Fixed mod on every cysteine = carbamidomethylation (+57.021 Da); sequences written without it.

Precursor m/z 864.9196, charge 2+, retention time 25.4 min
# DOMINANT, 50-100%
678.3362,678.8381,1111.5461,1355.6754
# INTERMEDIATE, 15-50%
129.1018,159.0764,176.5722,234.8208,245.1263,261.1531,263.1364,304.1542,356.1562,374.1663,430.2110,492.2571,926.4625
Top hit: TGSQPFGQGVEHATANK
How sure: fairly confident
Theoretical neutral mass: 1727.8227 Da
Explained intensity: 81%
Bonds covered: 5 of 16
Neutral mass: 1727.825 Da
Specificity: one end was not made by the enzyme
Annotation:
mz,ion
129.1018,y1-H2O
159.0764,b2
245.1263,internal-PF
261.1531,y2
356.1562,b4-H2O
374.1663,b4
678.3362,y13 2+
678.8381,y13 2+ 13C
926.4625,y9
1111.5461,y11
1355.6754,y13

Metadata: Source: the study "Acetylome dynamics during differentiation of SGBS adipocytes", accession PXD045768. The sample was sourced from Homo sapiens. The sample: strain: SGBS; material: differentiating adipocytes (cells); treatment: adipogenic differentiation; extract: acetyl-lysine immunoaffinity enriched peptides. The proteins underwent trypsin digestion. Recorded on Q Exactive HF.